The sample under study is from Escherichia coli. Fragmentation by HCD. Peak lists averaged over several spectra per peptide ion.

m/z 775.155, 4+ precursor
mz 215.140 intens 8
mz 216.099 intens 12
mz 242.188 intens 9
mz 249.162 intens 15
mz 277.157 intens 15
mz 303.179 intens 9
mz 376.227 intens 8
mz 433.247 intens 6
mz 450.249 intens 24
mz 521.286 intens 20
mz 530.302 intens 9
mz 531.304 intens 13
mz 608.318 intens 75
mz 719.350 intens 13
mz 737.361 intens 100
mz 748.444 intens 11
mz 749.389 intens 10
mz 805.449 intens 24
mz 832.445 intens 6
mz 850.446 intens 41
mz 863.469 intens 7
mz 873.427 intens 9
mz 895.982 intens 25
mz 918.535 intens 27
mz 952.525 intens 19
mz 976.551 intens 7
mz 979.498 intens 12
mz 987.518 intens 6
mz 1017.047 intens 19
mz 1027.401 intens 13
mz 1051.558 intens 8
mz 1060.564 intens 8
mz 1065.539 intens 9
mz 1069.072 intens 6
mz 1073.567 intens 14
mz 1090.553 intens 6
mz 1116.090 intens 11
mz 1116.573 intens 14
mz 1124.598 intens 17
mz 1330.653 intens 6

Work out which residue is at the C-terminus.
The residue is arginine (R).

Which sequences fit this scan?
IKLYTGEIPLFSHYQIESQIESAFQR
Posterior probability: 99%

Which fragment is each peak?
303.179: y2 | 450.249: y3 | 521.286: y4 | 608.318: y5 | 737.361: y6 | 850.446: y7 | 1065.539: y9 | 1090.553: y18(2+) | 242.188: b2 | 805.449: b7 | 918.535: b8 | 895.982: b15(2+) | 952.525: b16(2+) | 1017.047: b17(2+) | 1060.564: b18(2+) | 1124.598: b19(2+) | 719.350: y6-H2O | 1051.558: b18-H2O(2+) | 216.099: SQ internal | 249.162: LY-CO internal | 277.157: LY internal

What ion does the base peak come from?
The peak at m/z 737.361 is y6: the last 6 residues (ESAFQR), charge 1+.

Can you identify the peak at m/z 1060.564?
That peak, m/z 1060.564, is b18(2+): the first 18 residues (IKLYTGEIPLFSHYQIES), charge 2+.

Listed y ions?
y2, y3, y4, y5, y6, y7, y9 and y18.

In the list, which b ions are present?
b2, b7, b8, b15, b16, b17, b18 and b19.